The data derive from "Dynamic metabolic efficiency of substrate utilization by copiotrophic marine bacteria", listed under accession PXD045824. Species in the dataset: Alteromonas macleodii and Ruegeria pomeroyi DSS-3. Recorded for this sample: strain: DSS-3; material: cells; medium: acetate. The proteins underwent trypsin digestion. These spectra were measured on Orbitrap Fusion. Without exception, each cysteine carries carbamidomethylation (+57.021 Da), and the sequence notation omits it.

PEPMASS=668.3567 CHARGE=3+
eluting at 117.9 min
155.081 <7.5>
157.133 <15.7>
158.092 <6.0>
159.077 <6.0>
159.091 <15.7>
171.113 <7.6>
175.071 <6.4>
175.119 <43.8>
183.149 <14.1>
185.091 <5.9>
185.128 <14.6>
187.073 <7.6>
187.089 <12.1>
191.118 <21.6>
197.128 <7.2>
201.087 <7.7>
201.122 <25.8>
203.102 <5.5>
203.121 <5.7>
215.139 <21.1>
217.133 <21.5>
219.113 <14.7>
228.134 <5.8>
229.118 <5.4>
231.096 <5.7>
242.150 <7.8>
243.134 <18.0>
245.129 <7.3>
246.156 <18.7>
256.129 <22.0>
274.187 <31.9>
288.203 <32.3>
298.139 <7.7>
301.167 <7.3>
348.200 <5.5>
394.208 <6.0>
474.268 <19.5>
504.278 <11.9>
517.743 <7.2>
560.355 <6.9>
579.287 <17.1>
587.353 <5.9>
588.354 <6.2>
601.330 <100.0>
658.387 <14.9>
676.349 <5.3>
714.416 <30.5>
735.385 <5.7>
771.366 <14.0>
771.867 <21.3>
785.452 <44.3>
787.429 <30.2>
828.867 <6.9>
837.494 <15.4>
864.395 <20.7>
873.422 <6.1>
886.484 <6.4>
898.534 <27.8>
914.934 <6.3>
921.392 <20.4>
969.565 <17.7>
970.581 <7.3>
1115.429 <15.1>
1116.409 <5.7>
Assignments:
158.09 y(1)-NH3
175.12 y(1)
191.12 a(2)
219.11 b(2)
288.20 y(2)
301.17 y(5) 2+
504.28 y(4)
601.33 y(5)
714.42 y(6)
785.45 y(7)
898.53 y(8)
921.39 b(9)
969.57 y(9)
Interpretation: FASGETEAQLALALPSELR, very likely
Mods: none
Theoretical neutral mass: 2002.0371 Da
Explained intensity: 39%
Protein match: N-terminal double-transmembrane domain protein (SPO0137, Q5LWT0)
Measured neutral mass: 2002.048 Da